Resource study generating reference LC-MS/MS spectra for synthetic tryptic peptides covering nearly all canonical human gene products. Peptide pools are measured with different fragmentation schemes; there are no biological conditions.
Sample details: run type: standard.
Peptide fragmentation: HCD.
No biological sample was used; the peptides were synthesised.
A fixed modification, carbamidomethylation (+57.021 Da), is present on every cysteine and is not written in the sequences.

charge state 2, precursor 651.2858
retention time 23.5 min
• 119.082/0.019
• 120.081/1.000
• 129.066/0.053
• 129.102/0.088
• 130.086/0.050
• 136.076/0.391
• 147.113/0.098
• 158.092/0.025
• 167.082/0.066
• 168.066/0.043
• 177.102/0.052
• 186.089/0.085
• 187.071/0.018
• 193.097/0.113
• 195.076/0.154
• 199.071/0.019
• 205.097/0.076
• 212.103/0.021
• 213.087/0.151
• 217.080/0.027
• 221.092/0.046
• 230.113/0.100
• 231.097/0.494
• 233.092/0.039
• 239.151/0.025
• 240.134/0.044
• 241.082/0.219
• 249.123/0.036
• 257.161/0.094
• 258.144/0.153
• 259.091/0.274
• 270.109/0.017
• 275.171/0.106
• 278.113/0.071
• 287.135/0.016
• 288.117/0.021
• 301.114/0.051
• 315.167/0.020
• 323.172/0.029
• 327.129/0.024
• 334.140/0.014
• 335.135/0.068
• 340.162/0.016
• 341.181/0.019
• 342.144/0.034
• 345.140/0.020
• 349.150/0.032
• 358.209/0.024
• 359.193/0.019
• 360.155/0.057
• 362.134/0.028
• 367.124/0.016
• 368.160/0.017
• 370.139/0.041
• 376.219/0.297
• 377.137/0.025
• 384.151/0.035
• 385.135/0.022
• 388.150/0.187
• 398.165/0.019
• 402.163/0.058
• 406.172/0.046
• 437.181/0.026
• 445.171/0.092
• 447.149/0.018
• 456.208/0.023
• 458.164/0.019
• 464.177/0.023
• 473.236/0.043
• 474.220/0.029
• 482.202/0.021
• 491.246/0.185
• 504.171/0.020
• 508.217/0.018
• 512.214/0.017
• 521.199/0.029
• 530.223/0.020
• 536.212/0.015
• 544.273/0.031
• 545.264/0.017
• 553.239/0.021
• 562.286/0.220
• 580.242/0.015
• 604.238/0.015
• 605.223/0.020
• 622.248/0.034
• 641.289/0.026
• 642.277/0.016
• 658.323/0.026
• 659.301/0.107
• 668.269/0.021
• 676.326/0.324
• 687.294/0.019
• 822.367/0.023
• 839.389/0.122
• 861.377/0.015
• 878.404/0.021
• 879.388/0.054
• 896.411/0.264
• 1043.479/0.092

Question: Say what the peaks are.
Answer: imm F at 120.08; y1-H2O at 129.10; y1-NH3 at 130.09; imm Y at 136.08; y1 at 147.11; internal NA-CO at 158.09; internal FG-CO at 177.10; internal NA at 186.09; internal AD at 187.07; internal GY-CO at 193.10; internal DT-H2O at 199.07; internal FG at 205.10; internal TQ-H2O at 212.10; internal DT at 217.08; internal GY at 221.09; internal TQ at 230.11; a2 at 231.10; b2-H2O at 241.08; y2-H2O at 257.16; y2-NH3 at 258.14; b2 at 259.09; internal ADT-H2O at 270.11; y2 at 275.17; internal YN at 278.11; internal ADT at 288.12; internal NAD at 301.11; internal DTQ-H2O at 327.13; internal EFG at 334.14; internal GYN at 335.14; internal DTQ at 345.14; internal YNA at 349.15; y3-H2O at 358.21; y3-NH3 at 359.19; internal FGY at 368.16; y3 at 376.22; b3-H2O at 388.15; internal NADT at 402.16; internal GYNA at 406.17; b4-H2O at 445.17; internal YNAD at 464.18; y4-H2O at 473.24; y4-NH3 at 474.22; internal FGYN at 482.20; y4 at 491.25; y5-H2O at 544.27; y5 at 562.29; parent-H2O^2+ at 642.28; y6-NH3 at 659.30; y6 at 676.33; y7-NH3 at 822.37; y7 at 839.39; y8-H2O at 878.40; y8-NH3 at 879.39; y8 at 896.41; y9 at 1043.48

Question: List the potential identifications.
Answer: EEFGYNADTQK [0.99]

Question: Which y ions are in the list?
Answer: y1, y2, y3, y4, y5, y6, y7, y8 and y9.

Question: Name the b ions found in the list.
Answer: b2.

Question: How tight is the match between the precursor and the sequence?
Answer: The computed m/z is 651.2859; the error is therefore -0.1 ppm.

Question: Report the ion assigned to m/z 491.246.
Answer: At m/z 491.246 the ion is y4, which denotes the last 4 residues (DTQK), charge 1+.